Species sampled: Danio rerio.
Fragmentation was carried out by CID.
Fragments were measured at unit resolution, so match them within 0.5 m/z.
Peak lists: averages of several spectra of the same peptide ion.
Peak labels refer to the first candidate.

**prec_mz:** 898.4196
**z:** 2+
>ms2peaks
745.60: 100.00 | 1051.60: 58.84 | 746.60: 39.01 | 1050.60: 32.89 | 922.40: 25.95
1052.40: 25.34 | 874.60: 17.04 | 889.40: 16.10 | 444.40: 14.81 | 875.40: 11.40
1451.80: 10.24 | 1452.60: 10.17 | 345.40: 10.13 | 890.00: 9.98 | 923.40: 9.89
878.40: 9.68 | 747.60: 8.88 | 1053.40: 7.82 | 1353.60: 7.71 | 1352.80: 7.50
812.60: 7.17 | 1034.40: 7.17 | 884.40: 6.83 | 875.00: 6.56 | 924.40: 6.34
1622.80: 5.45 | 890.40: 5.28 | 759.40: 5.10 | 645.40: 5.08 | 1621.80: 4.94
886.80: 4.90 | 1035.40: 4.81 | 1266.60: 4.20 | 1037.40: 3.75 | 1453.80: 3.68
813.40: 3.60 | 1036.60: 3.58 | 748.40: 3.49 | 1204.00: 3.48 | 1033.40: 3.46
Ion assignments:
345.40 y3
444.40 y4
645.40 b6
745.60 y7
746.60 y7 13C
759.40 b7
874.60 y8
889.40 precursor-H2O 2+
922.40 b8
923.40 b8 13C
1033.40 b9-H2O
1034.40 b9-NH3
1035.40 b9-NH3 13C
1051.60 b9
1052.40 b9 13C
1352.80 b12
1451.80 b13
1621.80 b15
1622.80 y15
Proposed sequence: (ac)-MDLEGGNYEPGFVGIR
Assignment confidence: secure, 99%
Modifications: acetylation on the N-terminus | Cleavages seen: 8 of 15